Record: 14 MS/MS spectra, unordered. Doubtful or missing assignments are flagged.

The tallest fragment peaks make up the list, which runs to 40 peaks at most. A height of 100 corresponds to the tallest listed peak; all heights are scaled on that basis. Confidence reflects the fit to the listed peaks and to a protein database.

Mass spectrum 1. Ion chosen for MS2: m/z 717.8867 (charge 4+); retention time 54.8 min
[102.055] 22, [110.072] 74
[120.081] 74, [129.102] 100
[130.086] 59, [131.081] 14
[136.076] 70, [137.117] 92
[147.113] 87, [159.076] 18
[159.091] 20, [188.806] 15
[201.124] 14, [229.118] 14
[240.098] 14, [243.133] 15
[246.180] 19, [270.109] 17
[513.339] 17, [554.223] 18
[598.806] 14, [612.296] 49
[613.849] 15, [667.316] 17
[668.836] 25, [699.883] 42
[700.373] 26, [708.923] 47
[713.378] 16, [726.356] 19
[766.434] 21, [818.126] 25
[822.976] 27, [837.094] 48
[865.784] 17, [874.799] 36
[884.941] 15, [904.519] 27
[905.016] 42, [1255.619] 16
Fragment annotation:
102.055 immonium E
110.072 immonium H
120.081 immonium F
129.102 y1-H2O
130.086 y1-NH3
131.081 a2
136.076 immonium Y
147.113 y1
159.076 b2
201.124 int. ID-CO
229.118 int. ID
246.180 y2
270.109 b3-H2O
513.339 y5
554.223 b5
612.296 b10++
668.836 b11++
708.923 y12++
713.378 prec-NH3++++
726.356 b12++
766.434 y13++
822.976 y14++
837.094 b21+++
874.799 b22+++
904.519 y8
Suggested sequence: ASEEHLKQHYIDLKDRPFFPGLVK at M+1
Assignment confidence: probable, 90%

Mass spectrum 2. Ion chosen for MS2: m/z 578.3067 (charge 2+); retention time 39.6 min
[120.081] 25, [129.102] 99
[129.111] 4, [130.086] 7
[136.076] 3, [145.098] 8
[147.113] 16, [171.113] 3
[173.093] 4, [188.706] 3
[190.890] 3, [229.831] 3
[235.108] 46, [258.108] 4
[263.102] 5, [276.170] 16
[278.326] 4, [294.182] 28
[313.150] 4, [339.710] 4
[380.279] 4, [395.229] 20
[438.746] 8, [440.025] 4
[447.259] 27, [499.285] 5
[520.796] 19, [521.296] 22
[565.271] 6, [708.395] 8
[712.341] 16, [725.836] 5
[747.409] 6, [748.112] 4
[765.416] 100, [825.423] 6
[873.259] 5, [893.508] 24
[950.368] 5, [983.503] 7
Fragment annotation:
120.081 immonium F
129.102 y1-H2O
130.086 y1-NH3
147.113 y1
235.108 a2
258.108 int. GEA
263.102 b2
276.170 y2-H2O
294.182 y2
395.229 y3
438.746 y8-NH3++
447.259 y8++
520.796 y9++
521.296 y9++ 13C
708.395 y6
747.409 y7-H2O
765.416 y7
893.508 y8
Suggested sequence: DFKGEAITFK
Assignment confidence: confident, 99%
Precursor mass error: +1.4 ppm

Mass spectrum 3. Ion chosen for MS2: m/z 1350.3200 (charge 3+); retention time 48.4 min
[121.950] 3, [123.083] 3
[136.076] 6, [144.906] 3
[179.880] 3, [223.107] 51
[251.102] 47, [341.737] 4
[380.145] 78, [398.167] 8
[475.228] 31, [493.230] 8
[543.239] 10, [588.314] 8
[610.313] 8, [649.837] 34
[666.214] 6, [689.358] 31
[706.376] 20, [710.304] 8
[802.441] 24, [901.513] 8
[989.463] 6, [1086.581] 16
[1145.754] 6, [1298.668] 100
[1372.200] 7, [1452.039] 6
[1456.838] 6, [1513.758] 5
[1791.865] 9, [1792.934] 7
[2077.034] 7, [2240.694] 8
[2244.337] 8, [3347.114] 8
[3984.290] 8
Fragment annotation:
136.076 immonium Y
223.107 int. SY-CO
251.102 int. SY
380.145 int. SYE
398.167 int. PDGQ
475.228 y4
493.230 int. SYEL
588.314 y5
649.837 y12++
689.358 y6
706.376 y13++
802.441 y7
901.513 y8
1086.581 y10
1298.668 y12
Suggested sequence: YVALDFEQEMATAASSSSLEKSYELPDGQVITIGNER
Assignment confidence: possible, 60%
Could also be: something else - possible, 40%

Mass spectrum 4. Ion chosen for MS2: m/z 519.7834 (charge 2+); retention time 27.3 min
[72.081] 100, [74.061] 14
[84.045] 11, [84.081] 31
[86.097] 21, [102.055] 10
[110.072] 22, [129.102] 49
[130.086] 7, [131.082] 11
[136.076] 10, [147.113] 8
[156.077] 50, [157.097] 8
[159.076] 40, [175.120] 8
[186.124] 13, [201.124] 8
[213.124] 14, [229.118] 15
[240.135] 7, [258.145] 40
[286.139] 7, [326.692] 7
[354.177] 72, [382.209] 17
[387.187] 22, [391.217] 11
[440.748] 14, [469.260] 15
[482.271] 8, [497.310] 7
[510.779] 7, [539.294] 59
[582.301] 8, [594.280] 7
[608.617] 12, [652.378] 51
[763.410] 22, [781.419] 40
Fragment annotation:
72.081 immonium V
74.061 a1
84.045 immonium E-H2O
84.081 immonium K-NH3
86.097 immonium L/I
102.055 immonium E
110.072 immonium H
129.102 int. GV-CO
131.082 a2
156.077 y1
157.097 int. GV
159.076 b2
186.124 int. GK
201.124 int. VE-CO
229.118 int. VE
240.135 b3-H2O
258.145 b3
286.139 int. GVE
326.692 y6++
354.177 y3
382.209 y7-H2O++
387.187 b4
391.217 y7++
440.748 y8++
469.260 y9++
482.271 y4
510.779 prec-H2O++
539.294 y5
652.378 y6
763.410 y7-H2O
781.419 y7
Suggested sequence: TGVELGKPTH
Assignment confidence: confident, 99%
Precursor mass error: +1.6 ppm

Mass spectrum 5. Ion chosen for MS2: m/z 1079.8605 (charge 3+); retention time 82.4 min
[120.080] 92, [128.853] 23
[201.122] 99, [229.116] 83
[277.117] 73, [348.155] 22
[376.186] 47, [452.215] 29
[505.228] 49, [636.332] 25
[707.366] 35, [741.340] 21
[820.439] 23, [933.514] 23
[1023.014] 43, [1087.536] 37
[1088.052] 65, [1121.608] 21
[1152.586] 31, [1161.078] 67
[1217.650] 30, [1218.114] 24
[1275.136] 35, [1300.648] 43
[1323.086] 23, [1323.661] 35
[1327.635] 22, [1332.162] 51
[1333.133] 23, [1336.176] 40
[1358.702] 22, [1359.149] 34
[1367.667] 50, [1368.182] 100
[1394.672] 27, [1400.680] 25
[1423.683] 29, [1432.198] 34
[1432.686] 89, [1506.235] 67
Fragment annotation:
120.080 immonium F
201.122 a2
229.116 b2
348.155 y3-NH3
376.186 b3
452.215 y4
505.228 b4
636.332 y6
707.366 y7
820.439 y8
1121.608 y11
Suggested sequence: DIFEANDLFENTNHTQVQSTLLALASM(ox)AK
Assignment confidence: probable, 90%
Precursor mass error: -1.9 ppm

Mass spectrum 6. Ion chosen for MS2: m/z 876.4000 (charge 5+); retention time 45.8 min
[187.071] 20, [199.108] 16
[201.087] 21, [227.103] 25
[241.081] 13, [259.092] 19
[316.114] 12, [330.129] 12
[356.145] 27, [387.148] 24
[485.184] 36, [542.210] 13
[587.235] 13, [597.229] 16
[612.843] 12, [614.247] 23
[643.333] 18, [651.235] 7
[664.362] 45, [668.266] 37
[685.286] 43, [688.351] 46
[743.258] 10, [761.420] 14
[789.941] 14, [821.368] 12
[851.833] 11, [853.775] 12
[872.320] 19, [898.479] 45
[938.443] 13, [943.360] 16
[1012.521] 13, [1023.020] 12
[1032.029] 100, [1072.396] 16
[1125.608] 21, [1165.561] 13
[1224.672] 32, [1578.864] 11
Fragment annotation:
187.071 int. GE
199.108 int. PT
201.087 int. EA
227.103 int. PE
241.081 int. EE-H2O
259.092 int. EE
316.114 int. GEE
330.129 int. EEA
356.145 int. PEE
387.148 int. EAGE
485.184 int. PEEE
542.210 int. PEEEG
587.235 b14+++
612.843 y11++
664.362 y6
688.351 y19+++
761.420 y14++
789.941 y15++
898.479 y8
1012.521 y9
1023.020 y19-H2O++
1032.029 y19++
1125.608 y10
1224.672 y11
1578.864 y15
Suggested sequence: (ac)-AKREEEEEEEEEAEAGEEAVPEEEGPTVVLNPHPSLGYK
Assignment confidence: possible, 60%
Could also be: something else - possible, 40%

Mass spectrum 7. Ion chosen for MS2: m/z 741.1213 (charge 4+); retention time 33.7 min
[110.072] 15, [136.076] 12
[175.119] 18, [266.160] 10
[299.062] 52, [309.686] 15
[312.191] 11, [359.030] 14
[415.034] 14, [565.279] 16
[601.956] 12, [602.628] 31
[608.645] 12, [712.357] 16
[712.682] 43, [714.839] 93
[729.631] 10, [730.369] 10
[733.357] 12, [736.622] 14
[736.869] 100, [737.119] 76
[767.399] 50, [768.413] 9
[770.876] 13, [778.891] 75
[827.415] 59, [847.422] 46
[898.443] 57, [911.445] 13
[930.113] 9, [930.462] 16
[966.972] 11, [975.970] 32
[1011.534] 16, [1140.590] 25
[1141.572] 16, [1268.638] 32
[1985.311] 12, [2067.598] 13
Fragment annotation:
110.072 immonium H
136.076 immonium Y
175.119 y1
266.160 int. HK
309.686 y5++
565.279 y15+++
712.357 y19+++
714.839 y13++
736.622 prec-H2O++++
736.869 prec-NH3++++
737.119 prec-NH3++++ 13C
767.399 b12++
778.891 y14++
827.415 b6
847.422 y15++
898.443 b7
911.445 y16++
966.972 y17-H2O++
975.970 y17++
1011.534 b8
1140.590 b9
1268.638 b10
Suggested sequence: RQQWIDAIEQHKTESGYGSESSLRR
Assignment confidence: probable, 90%
Precursor mass error: +2.4 ppm

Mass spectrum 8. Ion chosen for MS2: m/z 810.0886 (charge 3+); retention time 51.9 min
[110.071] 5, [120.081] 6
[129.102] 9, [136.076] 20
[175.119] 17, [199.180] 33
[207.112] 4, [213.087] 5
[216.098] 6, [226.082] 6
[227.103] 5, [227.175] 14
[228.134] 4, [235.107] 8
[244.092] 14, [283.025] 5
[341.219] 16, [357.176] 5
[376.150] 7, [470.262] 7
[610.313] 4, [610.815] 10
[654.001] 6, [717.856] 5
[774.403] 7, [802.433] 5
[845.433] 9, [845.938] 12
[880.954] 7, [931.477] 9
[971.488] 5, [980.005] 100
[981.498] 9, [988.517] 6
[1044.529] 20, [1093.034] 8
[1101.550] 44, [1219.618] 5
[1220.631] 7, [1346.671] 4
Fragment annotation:
136.076 immonium Y
199.180 a2
207.112 int. AY-CO
216.098 int. NE-CO
226.082 int. NE-H2O
227.103 int. EP
227.175 b2
228.134 int. IN
235.107 int. AY
244.092 int. NE
341.219 b3
357.176 int. INE
470.262 b4
717.856 y13++
774.403 y14++
845.433 y16++
845.938 y16++ 13C
880.954 y17++
931.477 y18++
971.488 y19-NH3++
980.005 y19++
1044.529 y20++
1093.034 y21-NH3++
1101.550 y21++
1346.671 y12-NH3
Suggested sequence: IINEPTAAAIAYGLDRRGAGERN
Assignment confidence: probable, 90%
Precursor mass error: -7.4 ppm

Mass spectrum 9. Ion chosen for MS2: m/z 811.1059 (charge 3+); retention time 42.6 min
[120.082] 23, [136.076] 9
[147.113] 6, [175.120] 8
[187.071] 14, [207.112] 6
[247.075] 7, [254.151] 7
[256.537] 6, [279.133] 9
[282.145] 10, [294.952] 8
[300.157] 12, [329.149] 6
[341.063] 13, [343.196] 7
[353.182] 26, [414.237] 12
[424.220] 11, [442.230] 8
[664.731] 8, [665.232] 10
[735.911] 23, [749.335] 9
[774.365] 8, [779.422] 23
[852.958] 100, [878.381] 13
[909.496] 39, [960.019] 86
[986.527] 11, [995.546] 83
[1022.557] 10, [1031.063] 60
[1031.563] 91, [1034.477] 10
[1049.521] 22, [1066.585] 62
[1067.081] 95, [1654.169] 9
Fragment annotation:
120.082 immonium F
175.120 y1
187.071 b2
282.145 b3-H2O
300.157 b3
353.182 b4-H2O
414.237 a5
424.220 b5-H2O
442.230 b5
735.911 y13++
779.422 y14++
852.958 y15++
909.496 y16++
960.019 y17++
986.527 y18-H2O++
995.546 y18++
1022.557 y19-NH3++
1031.063 y19++
1031.563 y19++ 13C
1066.585 y20++
1067.081 y20++ 13C
Suggested sequence: EGIAAATIFSPSRDVVVSQSQLR
Assignment confidence: probable, 90%
Precursor mass error: +3.8 ppm

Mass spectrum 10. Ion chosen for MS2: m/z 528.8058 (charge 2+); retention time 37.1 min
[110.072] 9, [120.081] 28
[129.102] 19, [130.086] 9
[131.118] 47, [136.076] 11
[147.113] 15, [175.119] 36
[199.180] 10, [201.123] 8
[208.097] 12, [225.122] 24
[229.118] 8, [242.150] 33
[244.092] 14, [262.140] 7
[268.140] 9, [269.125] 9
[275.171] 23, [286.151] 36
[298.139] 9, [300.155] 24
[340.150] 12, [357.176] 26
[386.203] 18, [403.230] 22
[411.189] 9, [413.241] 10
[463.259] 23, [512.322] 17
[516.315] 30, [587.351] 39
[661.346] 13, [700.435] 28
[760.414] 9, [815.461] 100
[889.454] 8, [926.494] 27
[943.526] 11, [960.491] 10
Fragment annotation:
129.102 y1-H2O
130.086 y1-NH3
147.113 y1
201.123 y2-NH3
225.122 b2-NH3
229.118 int. DL
242.150 b2
244.092 int. QD
275.171 y3
300.155 int. DLA
340.150 b3-NH3
357.176 b3
386.203 y4-NH3
403.230 y4
413.241 int. DLAL
463.259 y9-H2O++
516.315 y5
587.351 y6
700.435 y7
815.461 y8
926.494 y9-NH3
943.526 y9
Suggested sequence: LQDLALQGAK
Assignment confidence: confident, 99%
Precursor mass error: -0.4 ppm

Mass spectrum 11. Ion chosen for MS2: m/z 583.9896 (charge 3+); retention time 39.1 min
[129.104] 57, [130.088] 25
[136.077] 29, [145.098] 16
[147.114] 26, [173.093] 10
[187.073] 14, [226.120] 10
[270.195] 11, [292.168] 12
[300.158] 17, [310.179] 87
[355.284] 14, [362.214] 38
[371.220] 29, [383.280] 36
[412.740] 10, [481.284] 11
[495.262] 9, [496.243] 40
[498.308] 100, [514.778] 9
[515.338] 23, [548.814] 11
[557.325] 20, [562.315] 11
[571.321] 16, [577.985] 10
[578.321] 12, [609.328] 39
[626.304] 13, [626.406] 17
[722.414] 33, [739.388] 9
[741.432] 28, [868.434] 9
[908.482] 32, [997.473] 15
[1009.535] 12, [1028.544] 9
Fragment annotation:
129.104 y1-H2O
130.088 y1-NH3
136.077 immonium Y
147.114 y1
187.073 int. GE
270.195 b2
292.168 y2-H2O
300.158 int. GEL
310.179 y2
355.284 a3
362.214 b6-H2O++
371.220 b6++
383.280 b3
412.740 b7-H2O++
481.284 b4-NH3
496.243 y4
498.308 b4
514.778 b9++
562.315 b10-H2O++
571.321 b10++
577.985 prec-H2O+++
578.321 prec-NH3+++
609.328 y5
626.406 b5
722.414 y6
741.432 b6
908.482 y8
1009.535 y9
1028.544 b9
Suggested sequence: RLLDKDTGELLGEYK
Assignment confidence: confident, 99%
Precursor mass error: +9.2 ppm

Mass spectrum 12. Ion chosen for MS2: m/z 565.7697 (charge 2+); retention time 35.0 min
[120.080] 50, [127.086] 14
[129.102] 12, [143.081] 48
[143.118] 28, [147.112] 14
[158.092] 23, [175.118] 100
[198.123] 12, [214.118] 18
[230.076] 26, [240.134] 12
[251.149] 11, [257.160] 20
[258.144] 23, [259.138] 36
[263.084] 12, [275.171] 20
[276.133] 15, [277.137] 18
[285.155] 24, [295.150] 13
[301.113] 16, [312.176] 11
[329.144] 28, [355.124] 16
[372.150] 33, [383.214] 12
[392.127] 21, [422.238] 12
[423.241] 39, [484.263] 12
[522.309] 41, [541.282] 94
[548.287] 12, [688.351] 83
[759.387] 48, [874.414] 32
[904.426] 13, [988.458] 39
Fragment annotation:
120.080 immonium F
143.081 b1
158.092 y1-NH3
175.118 y1
230.076 int. ND
276.133 int. AFG
295.150 y2-NH3
301.113 int. NDA
312.176 y2
355.124 b3-NH3
372.150 b3
383.214 y3
484.263 y4
541.282 y5
688.351 y6
759.387 y7
874.414 y8
988.458 y9
Suggested sequence: (carb)-VNDAFGTAHR
Assignment confidence: confident, 99%
Precursor mass error: -1.4 ppm

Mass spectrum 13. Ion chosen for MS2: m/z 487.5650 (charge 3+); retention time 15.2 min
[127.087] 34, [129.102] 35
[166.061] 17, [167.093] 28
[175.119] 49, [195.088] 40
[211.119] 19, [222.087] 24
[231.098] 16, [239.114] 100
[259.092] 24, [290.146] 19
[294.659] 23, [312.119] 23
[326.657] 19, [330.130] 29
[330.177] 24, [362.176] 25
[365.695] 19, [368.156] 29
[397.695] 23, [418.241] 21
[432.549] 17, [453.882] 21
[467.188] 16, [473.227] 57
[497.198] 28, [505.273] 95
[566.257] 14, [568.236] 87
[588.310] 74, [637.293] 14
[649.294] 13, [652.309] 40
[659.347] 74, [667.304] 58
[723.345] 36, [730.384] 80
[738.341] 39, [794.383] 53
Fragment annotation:
175.119 y1
211.119 a2
231.098 int. EE-CO
239.114 b2
259.092 int. EE
290.146 y2
294.659 y5-CH4SO++
312.119 int. EEA-H2O
326.657 y5++
330.130 int. EEA
330.177 y6-CH4SO++
362.176 y6++
365.695 y7-CH4SO++
368.156 b3
397.695 y7++
418.241 y3
453.882 y12+++
467.188 int. HEEA
497.198 b4
505.273 y4
568.236 b5
588.310 y5-CH4SO
649.294 b6-H2O
652.309 y5
659.347 y6-CH4SO
667.304 b6
723.345 y6
730.384 y7-CH4SO
738.341 b7
794.383 y7
Suggested sequence: THEEAVAAM(ox)SKDR
Assignment confidence: confident, 99%
Precursor mass error: +0.4 ppm

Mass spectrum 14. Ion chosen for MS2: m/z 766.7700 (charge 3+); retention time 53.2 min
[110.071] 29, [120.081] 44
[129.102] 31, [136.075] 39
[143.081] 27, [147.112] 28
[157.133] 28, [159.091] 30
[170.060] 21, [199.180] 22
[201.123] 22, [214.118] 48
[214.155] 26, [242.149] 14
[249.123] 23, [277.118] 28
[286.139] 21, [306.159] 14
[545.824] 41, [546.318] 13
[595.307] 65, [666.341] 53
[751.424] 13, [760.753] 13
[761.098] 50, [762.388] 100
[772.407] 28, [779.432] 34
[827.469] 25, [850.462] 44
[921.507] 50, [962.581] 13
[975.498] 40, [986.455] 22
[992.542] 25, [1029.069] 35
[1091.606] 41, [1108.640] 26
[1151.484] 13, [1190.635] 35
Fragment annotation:
129.102 a1
136.075 immonium Y
143.081 int. AA
147.112 y1
214.118 int. NV
286.139 int. GLD
545.824 b9-H2O++
546.318 b9-NH3++
595.307 y5
666.341 y6
751.424 b14-H2O++
760.753 prec-H2O+++
761.098 prec-NH3+++
762.388 y7-NH3
779.432 y7
850.462 y8
921.507 y9
962.581 b8-NH3
975.498 y10-NH3
992.542 y10
1091.606 b9-NH3
1108.640 b9
1190.635 y12
Suggested sequence: (carb)-LNVLRIINEPTAAAIAYGLDK
Assignment confidence: probable, 90%
Precursor mass error: +6.0 ppm

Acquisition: Source species: Homo sapiens. The method of fragmentation was HCD.